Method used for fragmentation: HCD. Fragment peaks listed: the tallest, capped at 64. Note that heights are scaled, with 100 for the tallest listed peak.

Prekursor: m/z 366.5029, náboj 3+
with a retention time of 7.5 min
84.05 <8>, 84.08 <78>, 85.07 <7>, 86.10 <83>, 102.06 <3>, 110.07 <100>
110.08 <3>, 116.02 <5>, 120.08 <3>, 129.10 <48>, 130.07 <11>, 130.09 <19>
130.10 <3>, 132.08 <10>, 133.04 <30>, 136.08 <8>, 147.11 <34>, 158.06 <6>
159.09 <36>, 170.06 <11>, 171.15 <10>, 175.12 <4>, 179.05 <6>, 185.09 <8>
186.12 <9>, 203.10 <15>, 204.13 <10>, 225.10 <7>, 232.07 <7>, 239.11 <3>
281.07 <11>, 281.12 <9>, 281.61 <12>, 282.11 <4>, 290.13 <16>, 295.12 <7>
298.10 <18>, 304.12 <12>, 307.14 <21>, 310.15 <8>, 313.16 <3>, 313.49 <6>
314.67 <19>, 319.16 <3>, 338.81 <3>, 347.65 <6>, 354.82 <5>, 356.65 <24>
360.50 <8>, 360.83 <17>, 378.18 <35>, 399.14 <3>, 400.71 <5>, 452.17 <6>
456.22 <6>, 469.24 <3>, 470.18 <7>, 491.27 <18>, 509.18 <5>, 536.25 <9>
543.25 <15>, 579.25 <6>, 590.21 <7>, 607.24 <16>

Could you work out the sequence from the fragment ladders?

Precursor (3+) at m/z 366.5029: neutral mass 1096.487 Da.

y ions read from the C-terminal end; the starting point is water plus a proton (19.018):
y1 147.11: +128.09 = K
y2 307.14: +160.03 = C(+57.02)
y3 378.18: +71.04 = A
y4 491.27: +113.09 = L/I
Gap from the last y ion to MH+: 606.22 = a stretch that the mass alone does not identify

Reading the b ions from the N-terminus, with a proton (1.007) as the start:
b2 298.10: +297.09 = a mass that would fit C(+57.02) + H
b3 399.14: +101.04 = T
b4 470.18: +71.04 = A
b5 607.24: +137.06 = H

The steps fix <297.09>TAHLAC[+57.0215]K, where a mass stands for residues that they leave open. Leu and Ile weigh the same, so both are written L.

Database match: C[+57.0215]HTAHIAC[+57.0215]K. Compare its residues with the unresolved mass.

297.09 = C[+57.0215]H (calculated 297.090)
The peptide's calculated mass is 1096.491 Da.

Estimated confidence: 0.99
Ion assignments:
- 110.07: Imm-H
- 86.10: Imm-L/I
- 84.08: Imm-K-NH3
- 129.10: y1-H2O
- 378.18: y3
- 147.11: y1
- 133.04: a1
- 307.14: y2
- 130.09: y1-NH3
- 314.67: y5 2+
- 491.27: y4
- 298.10: b2
- 360.83: prec-NH3 3+
- 607.24: b5
- 304.12: b5 2+
- 360.50: prec-H2O 3+
- 310.15: int. HTA
- 232.07: int. AC[+57.0215]
- 295.12: b5-H2O 2+
- 470.18: b4
- 452.17: b4-H2O
- 579.25: a5
- 400.71: y7 2+
- 239.11: int. HT
- 313.16: y8 3+
- 469.24: y8 2+
- 399.14: b3